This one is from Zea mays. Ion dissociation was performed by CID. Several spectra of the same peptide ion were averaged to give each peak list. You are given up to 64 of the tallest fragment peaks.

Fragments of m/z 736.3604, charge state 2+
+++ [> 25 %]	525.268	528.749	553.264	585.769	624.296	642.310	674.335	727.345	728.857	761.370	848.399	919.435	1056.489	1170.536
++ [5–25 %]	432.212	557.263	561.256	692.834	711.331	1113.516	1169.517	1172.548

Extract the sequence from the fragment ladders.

The 2+ precursor at m/z 736.3604 corresponds to a neutral mass of 1470.706 Da.

Stepping through the y ions from the C-terminus, beginning from water plus a proton (19.018):
y(n) 432.212: +413.194 = a gap (residues unknown)
y(n) 561.256: +129.044 = E
y(n) 674.335: +113.079 = L/I
y(n) 761.370: +87.035 = S
y(n) 848.399: +87.029 = S
y(n) 919.435: +71.036 = A
y(n) 1056.489: +137.054 = H
y(n) 1113.516: +57.027 = G
y(n) 1170.536: +57.020 = G
The last y ion falls 301.18 short of MH+, which corresponds to a gap (residues unknown)

In the b series, reading runs from the N-terminus and begins at a proton (1.007):
b(n) 553.264: +552.257 = a gap (residues unknown)
b(n) 624.296: +71.032 = A
b(n) 711.331: +87.035 = S
b(n) 1169.517: +458.186 = a gap (residues unknown)
Taking water and the last b ion from MH+ leaves 284.19 = tentatively K + R, order unknown

Joining the ladders at b 1169.517 and y 432.212: 129.01 = E

Putting the steps together: [301.18 Da]GGHASSLEE[284.19 Da]. This is not a full sequence. L = Leu or Ile.

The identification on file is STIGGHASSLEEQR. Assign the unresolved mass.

- STI: calculated 301.164, observed 301.18
- QR: calculated 284.160, observed 284.19
The whole peptide comes to 1470.706 Da, against 1470.706 measured.

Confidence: 99%
Assignments:
ion	m/z
y3	432.212
y4	561.256
y5	674.335
y6	761.370
y7	848.399
y8	919.435
y9	1056.489
y9++	528.749
y10	1113.516
y10++	557.263
y11	1170.536
y11++	585.769
y12++	642.310
y13++	692.834
b6	553.264
b7	624.296
b8	711.331
b12	1169.517
a6	525.268
precursor-H2O++	727.345